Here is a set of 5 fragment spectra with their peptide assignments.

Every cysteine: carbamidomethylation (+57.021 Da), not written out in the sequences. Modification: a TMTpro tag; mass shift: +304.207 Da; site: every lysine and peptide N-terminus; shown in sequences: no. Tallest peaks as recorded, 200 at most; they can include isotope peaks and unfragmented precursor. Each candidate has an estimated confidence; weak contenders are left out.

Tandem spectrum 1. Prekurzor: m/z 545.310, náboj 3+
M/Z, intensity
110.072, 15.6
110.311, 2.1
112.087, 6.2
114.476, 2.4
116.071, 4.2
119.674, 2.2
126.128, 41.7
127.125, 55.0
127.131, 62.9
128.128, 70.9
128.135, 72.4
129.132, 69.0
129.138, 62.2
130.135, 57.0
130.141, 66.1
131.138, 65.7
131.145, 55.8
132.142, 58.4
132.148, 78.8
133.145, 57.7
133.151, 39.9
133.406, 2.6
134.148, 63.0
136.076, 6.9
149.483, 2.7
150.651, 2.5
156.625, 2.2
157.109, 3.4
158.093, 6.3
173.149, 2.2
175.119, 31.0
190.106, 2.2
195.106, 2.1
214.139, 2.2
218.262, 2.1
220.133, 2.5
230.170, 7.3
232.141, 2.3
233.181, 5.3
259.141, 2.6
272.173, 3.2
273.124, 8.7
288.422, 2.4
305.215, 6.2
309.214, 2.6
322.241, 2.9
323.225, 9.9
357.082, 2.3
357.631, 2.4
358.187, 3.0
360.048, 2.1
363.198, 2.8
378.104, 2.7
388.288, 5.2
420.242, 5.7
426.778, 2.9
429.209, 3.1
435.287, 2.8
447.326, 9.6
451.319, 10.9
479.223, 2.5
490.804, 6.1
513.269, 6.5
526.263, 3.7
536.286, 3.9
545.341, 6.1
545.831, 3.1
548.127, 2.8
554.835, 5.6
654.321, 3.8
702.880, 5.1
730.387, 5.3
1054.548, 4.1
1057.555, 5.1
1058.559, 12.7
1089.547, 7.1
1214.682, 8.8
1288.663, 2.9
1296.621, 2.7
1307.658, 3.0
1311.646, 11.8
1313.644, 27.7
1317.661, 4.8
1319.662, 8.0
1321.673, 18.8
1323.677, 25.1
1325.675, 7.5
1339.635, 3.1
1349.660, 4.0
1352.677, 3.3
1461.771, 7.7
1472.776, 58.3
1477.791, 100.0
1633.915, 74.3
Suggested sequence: DKQQYSTR
Reliability: 90%
Other contenders: -
Monoisotopic mass: 1632.9081 Da
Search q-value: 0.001
Source protein: Cation-independent mannose-6-phosphate receptor (IGF2R, A0A9F2WI82)
Species: Python bivittatus
Ion assignments: 112.087 = immonium R-NH3, 126.128 = reporter ion, 127.125 = reporter ion, 127.131 = reporter ion, 128.128 = reporter ion, 128.135 = reporter ion, 129.132 = reporter ion, 129.138 = reporter ion, 130.135 = reporter ion, 130.141 = reporter ion, 131.138 = reporter ion, 131.145 = reporter ion, 132.142 = reporter ion, 132.148 = reporter ion, 133.145 = reporter ion, 133.151 = reporter ion, 134.148 = reporter ion, 136.076 = immonium Y, 157.109 = y1-H2O, 158.093 = y1-NH3, 175.119 = y1, 259.141 = y2-NH3, 305.215 = intact tag, 363.198 = y3, 420.242 = b1, 426.778 = b2^2, 490.804 = b3^2, 526.263 = y4, 554.835 = b4^2, 654.321 = y5, 1214.682 = y7, 1633.915 = precursor

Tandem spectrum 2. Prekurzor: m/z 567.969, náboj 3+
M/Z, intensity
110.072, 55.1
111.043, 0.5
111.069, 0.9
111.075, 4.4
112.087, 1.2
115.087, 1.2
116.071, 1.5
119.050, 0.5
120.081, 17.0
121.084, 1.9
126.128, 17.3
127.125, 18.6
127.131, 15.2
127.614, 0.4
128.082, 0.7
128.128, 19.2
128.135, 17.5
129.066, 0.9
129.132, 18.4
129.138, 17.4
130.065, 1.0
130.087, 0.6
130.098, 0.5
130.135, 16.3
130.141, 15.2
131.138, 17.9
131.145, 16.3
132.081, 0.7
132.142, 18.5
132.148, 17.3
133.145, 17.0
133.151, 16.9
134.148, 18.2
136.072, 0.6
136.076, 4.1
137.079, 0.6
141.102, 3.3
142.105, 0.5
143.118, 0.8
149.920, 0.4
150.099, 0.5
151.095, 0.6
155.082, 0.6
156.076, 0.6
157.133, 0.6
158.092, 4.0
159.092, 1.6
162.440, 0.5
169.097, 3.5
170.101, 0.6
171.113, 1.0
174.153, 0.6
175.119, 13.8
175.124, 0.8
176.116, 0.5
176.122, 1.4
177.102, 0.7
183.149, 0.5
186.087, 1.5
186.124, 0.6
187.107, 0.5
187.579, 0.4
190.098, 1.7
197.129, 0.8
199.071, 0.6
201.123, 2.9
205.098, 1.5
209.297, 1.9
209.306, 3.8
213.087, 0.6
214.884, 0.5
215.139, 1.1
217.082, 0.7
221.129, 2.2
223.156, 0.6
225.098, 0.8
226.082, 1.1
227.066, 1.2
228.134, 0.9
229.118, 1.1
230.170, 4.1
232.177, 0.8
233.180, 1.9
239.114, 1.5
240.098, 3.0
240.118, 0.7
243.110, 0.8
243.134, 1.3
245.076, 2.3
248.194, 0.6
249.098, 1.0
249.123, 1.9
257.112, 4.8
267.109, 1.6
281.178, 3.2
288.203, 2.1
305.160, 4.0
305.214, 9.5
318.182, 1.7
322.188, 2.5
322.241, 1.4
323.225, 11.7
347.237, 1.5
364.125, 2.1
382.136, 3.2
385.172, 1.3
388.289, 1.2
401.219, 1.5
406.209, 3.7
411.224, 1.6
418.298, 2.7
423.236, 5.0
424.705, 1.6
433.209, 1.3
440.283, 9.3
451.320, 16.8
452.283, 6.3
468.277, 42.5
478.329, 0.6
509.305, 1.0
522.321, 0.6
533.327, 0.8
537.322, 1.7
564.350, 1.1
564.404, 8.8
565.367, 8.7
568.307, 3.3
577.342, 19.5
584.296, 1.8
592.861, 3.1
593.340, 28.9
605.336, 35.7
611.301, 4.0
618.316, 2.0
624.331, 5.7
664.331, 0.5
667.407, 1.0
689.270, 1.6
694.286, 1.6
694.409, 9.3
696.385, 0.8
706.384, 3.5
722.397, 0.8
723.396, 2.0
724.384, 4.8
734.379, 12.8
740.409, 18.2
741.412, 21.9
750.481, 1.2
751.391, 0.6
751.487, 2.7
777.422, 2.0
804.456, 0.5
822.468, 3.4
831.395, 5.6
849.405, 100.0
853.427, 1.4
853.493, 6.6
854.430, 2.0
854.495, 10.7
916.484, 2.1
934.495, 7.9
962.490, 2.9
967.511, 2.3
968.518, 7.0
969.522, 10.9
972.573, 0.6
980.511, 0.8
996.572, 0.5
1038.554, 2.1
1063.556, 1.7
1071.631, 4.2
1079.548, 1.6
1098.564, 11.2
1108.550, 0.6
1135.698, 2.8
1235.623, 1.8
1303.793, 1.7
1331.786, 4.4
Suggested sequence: YHEDIFGLTFR
Reliability: 99%
Other contenders: -
Monoisotopic mass: 1700.8847 Da
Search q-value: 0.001
Source protein: nitric-oxide synthase (NADPH) (LOC103054466, A0A9F2WKI6)
Species: Python bivittatus
Ion assignments: 110.072 = immonium H, 111.075 = immonium H M+1, 112.087 = immonium R-NH3, 120.081 = immonium F, 121.084 = immonium F M+1, 126.128 = reporter ion, 127.125 = reporter ion, 127.131 = reporter ion, 128.128 = reporter ion, 128.135 = reporter ion, 129.132 = reporter ion, 129.138 = reporter ion, 130.135 = reporter ion, 130.141 = reporter ion, 131.138 = reporter ion, 131.145 = reporter ion, 132.142 = reporter ion, 132.148 = reporter ion, 133.145 = reporter ion, 133.151 = reporter ion, 134.148 = reporter ion, 136.076 = immonium Y, 137.079 = immonium Y M+1, 143.118 = internal GL-CO, 158.092 = y1-NH3, 171.113 = internal GL, 175.119 = y1, 176.122 = y1 M+1, 177.102 = internal FG-CO, 197.129 = internal LT-H2O, 201.123 = internal DI-CO, 205.098 = internal FG, 215.139 = internal LT, 217.082 = internal ED-CO, 221.129 = internal TF-CO, 227.066 = internal ED-H2O, 229.118 = internal DI, 239.114 = internal HE-CO, 245.076 = internal ED, 249.098 = internal HE-H2O, 249.123 = internal TF, 267.109 = internal HE, 305.160 = y2-NH3, 305.214 = intact tag, 318.182 = internal IFG, 322.188 = y2, 364.125 = internal HED-H2O, 382.136 = internal HED, 406.209 = y3-NH3, 423.236 = y3, 433.209 = internal DIFG, 440.283 = a1, 468.277 = b1, 577.342 = a2, 593.340 = y5, 605.336 = b2, 706.384 = a3, 722.397 = y6-H2O, 734.379 = b3, 740.409 = y6, 831.395 = b4-H2O, 849.405 = b4, 853.493 = y7, 934.495 = a5, 962.490 = b5, 968.518 = y8, 1079.548 = y9-H2O

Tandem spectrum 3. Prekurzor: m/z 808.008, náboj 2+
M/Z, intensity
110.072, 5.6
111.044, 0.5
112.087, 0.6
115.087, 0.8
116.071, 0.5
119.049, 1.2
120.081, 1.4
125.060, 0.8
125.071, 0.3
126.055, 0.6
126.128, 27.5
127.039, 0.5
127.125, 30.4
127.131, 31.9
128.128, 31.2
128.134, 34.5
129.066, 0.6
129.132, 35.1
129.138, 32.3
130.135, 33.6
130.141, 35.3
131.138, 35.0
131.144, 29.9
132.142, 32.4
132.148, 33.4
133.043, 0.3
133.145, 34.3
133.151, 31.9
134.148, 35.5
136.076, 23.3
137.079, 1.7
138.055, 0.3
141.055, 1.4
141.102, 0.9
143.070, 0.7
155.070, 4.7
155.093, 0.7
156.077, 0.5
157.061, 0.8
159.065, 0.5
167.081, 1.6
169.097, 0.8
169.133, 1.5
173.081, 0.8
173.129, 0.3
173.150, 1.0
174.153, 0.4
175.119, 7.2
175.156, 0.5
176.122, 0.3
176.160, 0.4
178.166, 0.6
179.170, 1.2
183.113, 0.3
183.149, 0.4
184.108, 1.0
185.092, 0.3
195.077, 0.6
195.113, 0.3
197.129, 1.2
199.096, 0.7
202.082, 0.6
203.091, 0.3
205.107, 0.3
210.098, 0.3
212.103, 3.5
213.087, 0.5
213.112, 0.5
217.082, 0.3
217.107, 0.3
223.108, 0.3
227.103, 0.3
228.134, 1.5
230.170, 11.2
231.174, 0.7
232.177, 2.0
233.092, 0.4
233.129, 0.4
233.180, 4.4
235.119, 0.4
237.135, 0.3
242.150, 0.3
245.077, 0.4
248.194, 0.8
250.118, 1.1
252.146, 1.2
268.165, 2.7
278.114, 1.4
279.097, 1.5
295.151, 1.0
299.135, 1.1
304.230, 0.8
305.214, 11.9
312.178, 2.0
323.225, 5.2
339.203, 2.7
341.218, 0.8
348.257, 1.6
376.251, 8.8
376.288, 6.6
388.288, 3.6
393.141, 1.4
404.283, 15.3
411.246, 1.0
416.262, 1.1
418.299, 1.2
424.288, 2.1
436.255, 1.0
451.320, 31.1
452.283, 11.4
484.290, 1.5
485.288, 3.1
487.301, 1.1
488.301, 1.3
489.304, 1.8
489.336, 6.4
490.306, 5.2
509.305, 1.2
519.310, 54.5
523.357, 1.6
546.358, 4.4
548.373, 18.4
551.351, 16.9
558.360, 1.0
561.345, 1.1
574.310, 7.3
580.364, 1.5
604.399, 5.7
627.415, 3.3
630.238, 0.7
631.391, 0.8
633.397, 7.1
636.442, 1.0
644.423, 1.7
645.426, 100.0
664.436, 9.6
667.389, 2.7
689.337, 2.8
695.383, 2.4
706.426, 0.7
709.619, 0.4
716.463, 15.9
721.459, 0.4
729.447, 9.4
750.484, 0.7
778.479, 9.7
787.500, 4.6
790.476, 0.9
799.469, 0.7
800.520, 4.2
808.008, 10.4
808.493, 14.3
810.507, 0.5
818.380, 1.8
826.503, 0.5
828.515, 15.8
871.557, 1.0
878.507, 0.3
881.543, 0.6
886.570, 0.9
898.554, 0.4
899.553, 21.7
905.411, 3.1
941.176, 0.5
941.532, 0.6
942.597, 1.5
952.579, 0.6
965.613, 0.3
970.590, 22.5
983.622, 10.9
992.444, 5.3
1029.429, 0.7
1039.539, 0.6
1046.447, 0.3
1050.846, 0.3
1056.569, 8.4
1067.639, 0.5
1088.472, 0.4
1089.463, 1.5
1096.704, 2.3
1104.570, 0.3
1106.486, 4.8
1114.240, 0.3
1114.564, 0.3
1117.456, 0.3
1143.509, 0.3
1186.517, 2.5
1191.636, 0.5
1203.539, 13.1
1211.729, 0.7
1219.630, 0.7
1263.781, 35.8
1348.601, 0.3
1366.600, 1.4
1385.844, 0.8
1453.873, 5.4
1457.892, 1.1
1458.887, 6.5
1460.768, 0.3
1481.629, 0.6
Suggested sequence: VDLPVAAPPK
Reliability: 99%
Other contenders: -
Monoisotopic mass: 1614.0002 Da
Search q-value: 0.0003
Source protein: Titin (TTN, A0A9F5I8Y1)
Species: Python bivittatus
Ion assignments: 126.128 = reporter ion, 127.125 = reporter ion, 127.131 = reporter ion, 128.128 = reporter ion, 128.134 = reporter ion, 129.132 = reporter ion, 129.138 = reporter ion, 130.135 = reporter ion, 130.141 = reporter ion, 131.138 = reporter ion, 131.144 = reporter ion, 132.142 = reporter ion, 132.148 = reporter ion, 133.145 = reporter ion, 133.151 = reporter ion, 134.148 = reporter ion, 141.102 = internal AP-CO, 169.097 = internal AP, 169.133 = internal PV-CO, 195.113 = internal PP, 197.129 = internal PV, 242.150 = internal VAA, 268.165 = internal PVA, 305.214 = intact tag, 339.203 = internal PVAA, 376.288 = a1, 404.283 = b1, 436.255 = internal PVAAP, 451.320 = y1, 519.310 = b2, 548.373 = y2, 604.399 = a3, 627.415 = y3-H2O, 645.426 = y3, 716.463 = y4, 729.447 = b4, 787.500 = y5, 800.520 = a5, 808.008 = precursor^2, 810.507 = b5-H2O, 828.515 = b5, 871.557 = a6, 881.543 = b6-H2O, 886.570 = y6, 899.553 = b6, 942.597 = a7, 952.579 = b7-H2O, 970.590 = b7, 983.622 = y7, 1067.639 = b8, 1096.704 = y8, 1211.729 = y9

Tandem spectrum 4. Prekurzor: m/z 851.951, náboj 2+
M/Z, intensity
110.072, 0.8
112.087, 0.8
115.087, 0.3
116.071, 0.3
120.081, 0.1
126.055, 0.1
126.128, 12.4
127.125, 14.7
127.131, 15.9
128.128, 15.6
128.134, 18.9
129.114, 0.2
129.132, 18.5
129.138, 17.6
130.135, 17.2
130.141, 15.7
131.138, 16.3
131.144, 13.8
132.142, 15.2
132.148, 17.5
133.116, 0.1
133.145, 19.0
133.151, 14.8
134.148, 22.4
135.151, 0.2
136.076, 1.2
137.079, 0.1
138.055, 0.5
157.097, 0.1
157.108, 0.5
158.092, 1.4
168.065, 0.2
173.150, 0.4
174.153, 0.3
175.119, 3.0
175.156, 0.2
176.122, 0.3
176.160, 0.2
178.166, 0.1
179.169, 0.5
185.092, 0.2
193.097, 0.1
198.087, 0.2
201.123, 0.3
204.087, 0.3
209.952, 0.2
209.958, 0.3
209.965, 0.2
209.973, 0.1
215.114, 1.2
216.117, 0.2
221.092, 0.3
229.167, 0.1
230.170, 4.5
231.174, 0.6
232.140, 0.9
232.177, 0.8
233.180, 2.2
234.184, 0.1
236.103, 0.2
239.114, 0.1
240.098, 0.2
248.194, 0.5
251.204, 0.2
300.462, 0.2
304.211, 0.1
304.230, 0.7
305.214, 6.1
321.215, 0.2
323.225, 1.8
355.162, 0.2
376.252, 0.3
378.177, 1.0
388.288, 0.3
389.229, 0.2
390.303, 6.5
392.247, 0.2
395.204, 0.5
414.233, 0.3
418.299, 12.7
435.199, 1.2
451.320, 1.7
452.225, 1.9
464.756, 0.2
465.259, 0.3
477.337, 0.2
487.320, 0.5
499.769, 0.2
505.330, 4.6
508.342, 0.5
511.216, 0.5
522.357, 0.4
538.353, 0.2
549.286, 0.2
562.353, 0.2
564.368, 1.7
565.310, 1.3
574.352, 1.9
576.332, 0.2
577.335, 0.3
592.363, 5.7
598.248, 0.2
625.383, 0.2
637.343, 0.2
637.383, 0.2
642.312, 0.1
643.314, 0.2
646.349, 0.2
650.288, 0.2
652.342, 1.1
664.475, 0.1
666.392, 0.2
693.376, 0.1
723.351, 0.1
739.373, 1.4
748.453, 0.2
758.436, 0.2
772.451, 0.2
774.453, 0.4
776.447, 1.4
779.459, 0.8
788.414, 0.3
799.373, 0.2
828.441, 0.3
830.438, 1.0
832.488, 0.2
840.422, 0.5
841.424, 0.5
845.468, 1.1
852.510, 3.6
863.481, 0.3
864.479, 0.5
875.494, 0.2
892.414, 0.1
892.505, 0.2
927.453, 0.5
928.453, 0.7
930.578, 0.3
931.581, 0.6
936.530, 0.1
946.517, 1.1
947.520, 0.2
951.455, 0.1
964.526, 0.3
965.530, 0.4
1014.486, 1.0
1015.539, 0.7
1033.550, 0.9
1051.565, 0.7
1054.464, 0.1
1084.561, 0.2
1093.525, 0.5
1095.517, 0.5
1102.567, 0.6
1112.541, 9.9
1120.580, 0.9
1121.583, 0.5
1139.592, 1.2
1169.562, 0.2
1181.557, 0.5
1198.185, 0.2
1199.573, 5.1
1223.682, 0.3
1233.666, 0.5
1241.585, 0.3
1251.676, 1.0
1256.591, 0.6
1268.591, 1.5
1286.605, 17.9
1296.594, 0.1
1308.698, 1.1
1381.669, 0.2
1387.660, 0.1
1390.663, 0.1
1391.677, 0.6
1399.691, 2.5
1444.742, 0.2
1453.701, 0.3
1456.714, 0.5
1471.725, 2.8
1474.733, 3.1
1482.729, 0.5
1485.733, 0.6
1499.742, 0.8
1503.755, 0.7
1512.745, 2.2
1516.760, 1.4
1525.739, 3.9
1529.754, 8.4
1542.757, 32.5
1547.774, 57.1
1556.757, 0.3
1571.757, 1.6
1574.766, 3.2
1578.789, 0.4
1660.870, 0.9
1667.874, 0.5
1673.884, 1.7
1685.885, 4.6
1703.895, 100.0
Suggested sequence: ISSPSSTSSLGYGR
Reliability: 99%
Other contenders: -
Monoisotopic mass: 1701.8858 Da
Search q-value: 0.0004
Source protein: Actin-binding LIM protein 2 (ABLIM2, A0A9F2R7L3)
Species: Python bivittatus
Ion assignments: 112.087 = immonium R-NH3, 126.128 = reporter ion, 127.125 = reporter ion, 127.131 = reporter ion, 128.128 = reporter ion, 128.134 = reporter ion, 129.114 = immonium R, 129.132 = reporter ion, 129.138 = reporter ion, 130.135 = reporter ion, 130.141 = reporter ion, 131.138 = reporter ion, 131.144 = reporter ion, 132.142 = reporter ion, 132.148 = reporter ion, 133.145 = reporter ion, 133.151 = reporter ion, 134.148 = reporter ion, 135.151 = reporter ion, 136.076 = immonium Y, 137.079 = immonium Y M+1, 157.108 = y1-H2O, 158.092 = y1-NH3, 175.119 = y1, 176.122 = y1 M+1, 215.114 = y2-NH3, 216.117 = y2-NH3 M+1, 232.140 = y2, 305.214 = intact tag, 378.177 = y3-NH3, 390.303 = a1, 395.204 = y3, 418.299 = b1, 435.199 = y4-NH3, 452.225 = y4, 477.337 = a2, 487.320 = b2-H2O, 505.330 = b2, 564.368 = a3, 565.310 = y5, 574.352 = b3-H2O, 592.363 = b3, 652.342 = y6, 739.373 = y7, 748.453 = a5, 758.436 = b5-H2O, 776.447 = b5, 840.422 = y8, 845.468 = b6-H2O, 863.481 = b6, 927.453 = y9, 936.530 = a7, 946.517 = b7-H2O, 947.520 = b7-H2O M+1, 964.526 = b7, 1014.486 = y10, 1033.550 = b8-H2O, 1051.565 = b8, 1093.525 = y11-H2O, 1120.580 = b9-H2O, 1121.583 = b9-H2O M+1, 1223.682 = a10, 1233.666 = b10-H2O, 1251.676 = b10, 1308.698 = b11

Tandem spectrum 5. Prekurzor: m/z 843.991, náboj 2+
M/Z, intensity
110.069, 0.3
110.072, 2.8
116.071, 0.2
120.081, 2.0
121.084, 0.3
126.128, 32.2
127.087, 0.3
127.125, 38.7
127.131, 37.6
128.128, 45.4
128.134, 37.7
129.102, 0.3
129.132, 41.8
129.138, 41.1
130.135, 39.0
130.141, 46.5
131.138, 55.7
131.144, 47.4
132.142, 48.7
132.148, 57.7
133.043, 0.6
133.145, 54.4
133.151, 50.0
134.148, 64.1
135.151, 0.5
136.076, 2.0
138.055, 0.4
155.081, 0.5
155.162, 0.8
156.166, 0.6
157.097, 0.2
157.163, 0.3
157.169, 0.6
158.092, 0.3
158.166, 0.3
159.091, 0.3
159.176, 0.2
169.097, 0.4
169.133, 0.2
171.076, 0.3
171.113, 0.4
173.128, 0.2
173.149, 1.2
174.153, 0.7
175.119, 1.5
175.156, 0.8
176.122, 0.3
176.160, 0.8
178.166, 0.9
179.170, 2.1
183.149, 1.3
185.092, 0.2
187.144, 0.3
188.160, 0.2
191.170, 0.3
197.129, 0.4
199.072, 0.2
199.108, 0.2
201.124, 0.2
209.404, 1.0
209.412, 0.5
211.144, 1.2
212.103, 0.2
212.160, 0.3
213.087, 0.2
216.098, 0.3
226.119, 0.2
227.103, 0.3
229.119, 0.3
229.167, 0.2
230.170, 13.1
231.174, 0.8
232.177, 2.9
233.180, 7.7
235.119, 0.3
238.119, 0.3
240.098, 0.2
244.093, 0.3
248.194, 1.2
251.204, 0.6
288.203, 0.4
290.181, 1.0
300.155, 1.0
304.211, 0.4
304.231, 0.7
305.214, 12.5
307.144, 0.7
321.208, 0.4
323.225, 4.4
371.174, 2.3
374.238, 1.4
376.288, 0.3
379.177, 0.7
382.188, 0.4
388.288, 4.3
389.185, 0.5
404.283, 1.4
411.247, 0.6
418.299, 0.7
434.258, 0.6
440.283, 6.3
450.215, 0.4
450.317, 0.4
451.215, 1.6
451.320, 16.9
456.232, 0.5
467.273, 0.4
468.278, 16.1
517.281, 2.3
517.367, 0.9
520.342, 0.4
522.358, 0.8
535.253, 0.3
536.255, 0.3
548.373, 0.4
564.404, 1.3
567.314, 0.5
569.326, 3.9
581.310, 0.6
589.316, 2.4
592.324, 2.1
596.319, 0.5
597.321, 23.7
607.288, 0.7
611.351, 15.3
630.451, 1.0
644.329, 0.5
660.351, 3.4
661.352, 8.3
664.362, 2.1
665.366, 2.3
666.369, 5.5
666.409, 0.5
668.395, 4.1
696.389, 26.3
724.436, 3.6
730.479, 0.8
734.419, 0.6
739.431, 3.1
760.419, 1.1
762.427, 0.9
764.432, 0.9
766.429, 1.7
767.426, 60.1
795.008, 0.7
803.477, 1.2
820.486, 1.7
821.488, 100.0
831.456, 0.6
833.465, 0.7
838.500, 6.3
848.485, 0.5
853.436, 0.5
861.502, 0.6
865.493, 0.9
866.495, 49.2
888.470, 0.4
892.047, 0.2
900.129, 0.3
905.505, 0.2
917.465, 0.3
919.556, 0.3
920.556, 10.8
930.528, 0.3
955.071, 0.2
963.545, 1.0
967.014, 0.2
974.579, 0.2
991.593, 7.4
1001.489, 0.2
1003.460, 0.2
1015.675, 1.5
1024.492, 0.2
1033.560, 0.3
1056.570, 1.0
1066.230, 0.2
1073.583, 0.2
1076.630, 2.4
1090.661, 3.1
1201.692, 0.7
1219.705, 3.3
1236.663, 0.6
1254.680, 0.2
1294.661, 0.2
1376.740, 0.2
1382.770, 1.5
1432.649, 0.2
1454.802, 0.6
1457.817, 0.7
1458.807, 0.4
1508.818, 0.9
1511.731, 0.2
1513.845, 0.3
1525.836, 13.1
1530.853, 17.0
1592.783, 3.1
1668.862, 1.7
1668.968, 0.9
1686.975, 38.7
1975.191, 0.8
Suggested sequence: YEVAVPLCK
Reliability: 99%
Other contenders: -
Monoisotopic mass: 1685.9672 Da
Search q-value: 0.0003
Ion assignments: 126.128 = reporter ion, 127.125 = reporter ion, 127.131 = reporter ion, 128.128 = reporter ion, 128.134 = reporter ion, 129.132 = reporter ion, 129.138 = reporter ion, 130.135 = reporter ion, 130.141 = reporter ion, 131.138 = reporter ion, 131.144 = reporter ion, 132.142 = reporter ion, 132.148 = reporter ion, 133.043 = immonium C(cam), 133.145 = reporter ion, 133.151 = reporter ion, 134.148 = reporter ion, 135.151 = reporter ion, 136.076 = immonium Y, 169.133 = internal VP-CO, 171.113 = internal VA, 183.149 = internal PL-CO, 197.129 = internal VP, 201.124 = internal EV-CO, 211.144 = internal PL, 229.119 = internal EV, 300.155 = internal EVA, 305.214 = intact tag, 371.174 = internal PLC, 411.247 = y4^2, 440.283 = a1, 451.320 = y1, 468.278 = b1, 569.326 = a2, 597.321 = b2, 611.351 = y2, 668.395 = a3, 696.389 = b3, 724.436 = y3, 739.431 = a4, 767.426 = b4, 803.477 = y4-H2O, 821.488 = y4, 838.500 = a5, 848.485 = b5-H2O, 866.495 = b5, 920.556 = y5, 963.545 = b6, 991.593 = y6, 1076.630 = b7, 1090.661 = y7, 1201.692 = y8-H2O, 1219.705 = y8, 1236.663 = b8, 1686.975 = precursor

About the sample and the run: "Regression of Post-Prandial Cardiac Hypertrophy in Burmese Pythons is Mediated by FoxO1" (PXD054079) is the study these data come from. The sample is from Python bivittatus. Digestion of the proteins employed trypsin. The measurements were made on Q Exactive HF-X. Peaks come from MaxQuant's processed lists, in which most multiply charged fragments are given as 1+.